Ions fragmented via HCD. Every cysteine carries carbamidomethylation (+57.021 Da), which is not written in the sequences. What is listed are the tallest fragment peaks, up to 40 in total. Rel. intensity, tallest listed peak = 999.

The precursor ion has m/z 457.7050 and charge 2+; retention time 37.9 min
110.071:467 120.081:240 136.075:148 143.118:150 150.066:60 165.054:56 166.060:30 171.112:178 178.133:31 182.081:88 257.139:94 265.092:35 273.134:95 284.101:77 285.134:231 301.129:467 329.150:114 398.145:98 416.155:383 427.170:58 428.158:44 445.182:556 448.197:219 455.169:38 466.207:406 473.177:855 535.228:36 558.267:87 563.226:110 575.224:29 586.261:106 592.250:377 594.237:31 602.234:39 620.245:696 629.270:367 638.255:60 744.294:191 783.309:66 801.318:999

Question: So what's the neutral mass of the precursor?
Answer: It comes to 913.395 Da, via (m/z − 1.00728) × 2.

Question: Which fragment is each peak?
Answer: 110.071 -> immonium H | 120.081 -> immonium F | 136.075 -> immonium Y | 143.118 -> a2+ | 171.112 -> b2+ | 182.081 -> y1+ | 257.139 -> internal-HF-CO | 273.134 -> internal-YH-CO | 285.134 -> internal-HF | 301.129 -> internal-YH | 329.150 -> y2+ | 416.155 -> internal-DYH | 448.197 -> y3-H2O+ | 466.207 -> y3+ | 473.177 -> internal-GDYH | 558.267 -> a5+ | 563.226 -> internal-DYHF | 586.261 -> b5+ | 629.270 -> y4+ | 744.294 -> y5+ | 783.309 -> y6-H2O+ | 801.318 -> y6+

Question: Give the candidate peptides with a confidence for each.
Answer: LGDYHFY
Conf.: very high, 99%